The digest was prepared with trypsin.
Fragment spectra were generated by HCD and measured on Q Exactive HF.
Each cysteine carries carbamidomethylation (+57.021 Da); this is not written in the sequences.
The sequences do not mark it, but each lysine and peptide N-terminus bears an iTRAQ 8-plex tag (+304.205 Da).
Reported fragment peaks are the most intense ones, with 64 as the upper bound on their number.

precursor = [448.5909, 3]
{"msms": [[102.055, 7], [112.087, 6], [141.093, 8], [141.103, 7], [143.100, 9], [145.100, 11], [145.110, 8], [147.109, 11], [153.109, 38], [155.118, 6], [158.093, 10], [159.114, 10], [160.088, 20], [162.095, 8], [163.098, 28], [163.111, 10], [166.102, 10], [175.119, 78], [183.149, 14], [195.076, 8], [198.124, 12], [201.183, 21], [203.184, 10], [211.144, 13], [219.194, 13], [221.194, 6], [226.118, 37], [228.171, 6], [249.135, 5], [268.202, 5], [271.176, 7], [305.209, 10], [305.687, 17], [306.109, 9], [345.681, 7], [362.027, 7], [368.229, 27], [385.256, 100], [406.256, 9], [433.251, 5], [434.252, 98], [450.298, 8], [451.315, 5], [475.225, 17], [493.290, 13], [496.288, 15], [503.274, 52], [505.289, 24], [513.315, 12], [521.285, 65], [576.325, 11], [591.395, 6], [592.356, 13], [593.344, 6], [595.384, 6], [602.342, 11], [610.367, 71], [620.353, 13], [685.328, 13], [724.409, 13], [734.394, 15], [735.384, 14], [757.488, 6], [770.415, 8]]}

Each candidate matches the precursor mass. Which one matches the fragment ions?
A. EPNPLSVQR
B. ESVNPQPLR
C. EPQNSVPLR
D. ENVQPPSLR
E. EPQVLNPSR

B

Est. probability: 0.99
What each peak is:
* 102.055 = immonium E
* 112.087 = immonium R-NH3
* 158.093 = y1-NH3
* 175.119 = y1
* 183.149 = int. PL-CO
* 198.124 = int. PQ-CO
* 211.144 = int. PL
* 226.118 = int. PQ
* 271.176 = y2-NH3
* 305.687 = y5^2
* 368.229 = y3-NH3
* 385.256 = y3
* 406.256 = a1
* 434.252 = b1
* 493.290 = a2
* 496.288 = y4-NH3
* 503.274 = b2-H2O
* 513.315 = y4
* 521.285 = b2
* 592.356 = a3
* 593.344 = y5-NH3
* 602.342 = b3-H2O
* 610.367 = y5
* 620.353 = b3
* 724.409 = y6
* 734.394 = b4